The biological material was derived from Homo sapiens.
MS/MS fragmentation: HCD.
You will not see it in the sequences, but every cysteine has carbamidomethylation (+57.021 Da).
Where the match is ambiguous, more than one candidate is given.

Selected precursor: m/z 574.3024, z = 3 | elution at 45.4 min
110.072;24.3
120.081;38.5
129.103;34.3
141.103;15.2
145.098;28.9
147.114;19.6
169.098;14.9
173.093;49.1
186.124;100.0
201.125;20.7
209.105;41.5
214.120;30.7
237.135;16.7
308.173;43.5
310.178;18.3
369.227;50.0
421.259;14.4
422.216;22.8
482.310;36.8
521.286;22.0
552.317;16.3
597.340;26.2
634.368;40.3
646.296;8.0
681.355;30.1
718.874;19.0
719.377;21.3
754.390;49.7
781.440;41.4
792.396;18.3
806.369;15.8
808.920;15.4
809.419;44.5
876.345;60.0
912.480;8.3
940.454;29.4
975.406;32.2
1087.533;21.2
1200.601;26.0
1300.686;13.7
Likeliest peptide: NVAHVLFMQENKYK
ID confidence: secure, 99%
Modified residues: none; Calculated monoisotopic mass: 1719.8767 Da; Precursor mass error: +5.1 ppm; Matched intensity: 65%
Peak assignments: 147.114 (y1), 310.178 (y2), 552.317 (y4), 681.355 (y5), 809.419 (y6), 940.454 (y7), 1087.533 (y8), 718.874 (y11++), 754.390 (y12++), 214.120 (b2), 422.216 (b4), 521.286 (b5), 634.368 (b6), 781.440 (b7), 912.480 (b8), 129.103 (y1-H2O), 792.396 (y6-NH3), 186.124 (a2), 209.105 (internal-AH), 237.135 (internal-HV), 308.173 (internal-VAH), 421.259 (internal-AHVL), 110.072 (H immonium), 120.081 (F immonium), 719.377 (y11++ isotope)